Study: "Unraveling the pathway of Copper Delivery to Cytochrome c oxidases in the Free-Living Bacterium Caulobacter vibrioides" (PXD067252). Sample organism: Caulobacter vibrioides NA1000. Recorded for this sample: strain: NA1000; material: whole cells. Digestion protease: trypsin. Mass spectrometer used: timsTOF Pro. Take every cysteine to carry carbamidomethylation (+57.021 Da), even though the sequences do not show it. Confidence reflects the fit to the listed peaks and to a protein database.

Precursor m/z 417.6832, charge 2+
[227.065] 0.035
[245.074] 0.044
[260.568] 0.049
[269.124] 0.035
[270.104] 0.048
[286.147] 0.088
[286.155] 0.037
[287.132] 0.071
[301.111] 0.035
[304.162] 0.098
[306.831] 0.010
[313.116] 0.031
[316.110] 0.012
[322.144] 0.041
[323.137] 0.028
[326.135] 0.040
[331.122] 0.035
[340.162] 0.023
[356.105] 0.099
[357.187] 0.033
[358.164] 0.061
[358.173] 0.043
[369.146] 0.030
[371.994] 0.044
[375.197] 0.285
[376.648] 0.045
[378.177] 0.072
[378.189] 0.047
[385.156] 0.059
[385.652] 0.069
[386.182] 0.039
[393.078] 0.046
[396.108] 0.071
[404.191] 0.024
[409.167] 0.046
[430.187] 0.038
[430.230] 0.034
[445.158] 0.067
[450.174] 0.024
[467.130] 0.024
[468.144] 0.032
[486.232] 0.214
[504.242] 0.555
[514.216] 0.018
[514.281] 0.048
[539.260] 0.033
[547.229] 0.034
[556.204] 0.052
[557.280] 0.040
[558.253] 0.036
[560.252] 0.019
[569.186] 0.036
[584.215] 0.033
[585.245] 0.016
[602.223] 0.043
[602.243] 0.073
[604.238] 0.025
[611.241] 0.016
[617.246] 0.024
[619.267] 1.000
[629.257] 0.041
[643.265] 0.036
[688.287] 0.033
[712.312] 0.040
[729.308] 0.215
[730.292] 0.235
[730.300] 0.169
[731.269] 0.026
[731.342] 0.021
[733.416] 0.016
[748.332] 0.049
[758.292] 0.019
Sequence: SQDEAER, 98%
Mods: none | Elemental formula: C31H51N11O16 | Intensity explained: 57% | Bonds covered: 4 of 6 | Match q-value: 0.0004 | Protein match: Large ribosomal subunit protein bL9 (rplI, B8GVN4) | Protein positions: 147-153 | Taxon: Caulobacter vibrioides | Order taken from the database: S1-Q2, E6-R7
Fragment annotation: 227.065 [internal DE-H2O], 245.074 [internal DE], 286.155 [y2-H2O], 287.132 [y2-NH3], 304.162 [y2], 313.116 [b3-H2O], 331.122 [b3], 357.187 [y3-H2O], 358.173 [y3-NH3], 375.197 [y3], 409.167 [p-NH3++], 445.158 [internal DEAE], 486.232 [y4-H2O], 504.242 [y4], 602.243 [y5-NH3], 619.267 [y5], 729.308 [y6-H2O], 730.300 [y6-NH3]